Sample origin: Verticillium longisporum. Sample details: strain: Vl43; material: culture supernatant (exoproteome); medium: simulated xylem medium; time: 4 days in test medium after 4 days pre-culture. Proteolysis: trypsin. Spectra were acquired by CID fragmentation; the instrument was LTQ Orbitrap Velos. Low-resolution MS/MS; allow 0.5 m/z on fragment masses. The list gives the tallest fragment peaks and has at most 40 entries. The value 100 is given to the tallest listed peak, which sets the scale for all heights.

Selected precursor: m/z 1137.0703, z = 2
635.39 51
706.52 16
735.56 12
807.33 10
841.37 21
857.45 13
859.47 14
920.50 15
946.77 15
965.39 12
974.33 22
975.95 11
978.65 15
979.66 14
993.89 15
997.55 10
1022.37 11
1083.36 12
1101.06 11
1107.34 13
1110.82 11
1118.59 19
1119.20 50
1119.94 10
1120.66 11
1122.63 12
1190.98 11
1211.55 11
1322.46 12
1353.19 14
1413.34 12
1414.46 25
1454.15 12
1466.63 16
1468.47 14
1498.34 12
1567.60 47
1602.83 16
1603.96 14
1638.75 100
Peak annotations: 635.39 = y6, 706.52 = y7, 807.33 = y8, 920.50 = y9, 1083.36 = y10, 1414.46 = y13, 859.47 = b9, 1119.20 = b11, 1466.63 = b14, 1567.60 = b15, 1638.75 = b16, 841.37 = b9-H2O
Assignment: GVQLTSGSEPYAYLTAPVIGSY (probable)
Modifications: none; Chemical formula: C104H157N23O34; Theoretical neutral mass: 2272.1263 Da; Precursor error: -0.1 ppm; Cleavages seen: 7 of 21; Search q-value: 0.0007; Cleavage: one end was not made by the enzyme; Residues the ladder does not order: G1-E9, P10-Y11, P17-Y22